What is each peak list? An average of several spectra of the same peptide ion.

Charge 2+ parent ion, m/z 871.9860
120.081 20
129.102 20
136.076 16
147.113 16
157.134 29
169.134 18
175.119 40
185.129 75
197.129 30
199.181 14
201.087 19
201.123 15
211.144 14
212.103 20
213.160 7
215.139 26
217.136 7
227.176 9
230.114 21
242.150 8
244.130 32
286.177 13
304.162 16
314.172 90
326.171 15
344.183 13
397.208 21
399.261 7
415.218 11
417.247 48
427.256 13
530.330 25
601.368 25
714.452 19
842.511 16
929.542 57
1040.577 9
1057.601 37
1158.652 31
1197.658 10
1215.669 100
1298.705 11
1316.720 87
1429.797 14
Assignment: LAELTGTQSQLAILER 99%
Mods: none; Chemical formula: C75H131N21O26; Calculated monoisotopic mass: 1741.9574 Da; Share of listed intensity explained: 84%; Cleavages seen: 14 of 15
Annotated peaks: 1215.67 y11; 314.17 b3; 1316.72 y12; 185.13 b2; 929.54 y8; 417.25 y3; 175.12 y1; 1057.60 y9; 1158.65 y10; 197.13 internal-LT-H2O; 157.13 a2; 215.14 internal-LT; 530.33 y4; 601.37 y5; 230.11 internal-TQ; 212.10 internal-TQ-H2O; 714.45 y6; 201.09 internal-AE; 842.51 y7; 304.16 y2; 326.17 internal-ELT-H2O; 1429.80 y13; 199.18 internal-IL-CO; 286.18 a3; 427.26 b4; 344.18 internal-ELT; 415.22 internal-AELT; 1298.71 y12-H2O; 1197.66 y11-H2O; 227.18 internal-IL; 1040.58 y9-NH3; 242.15 internal-QL; 399.26 a4

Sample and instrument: Species: Escherichia coli. Acquired with HCD fragmentation.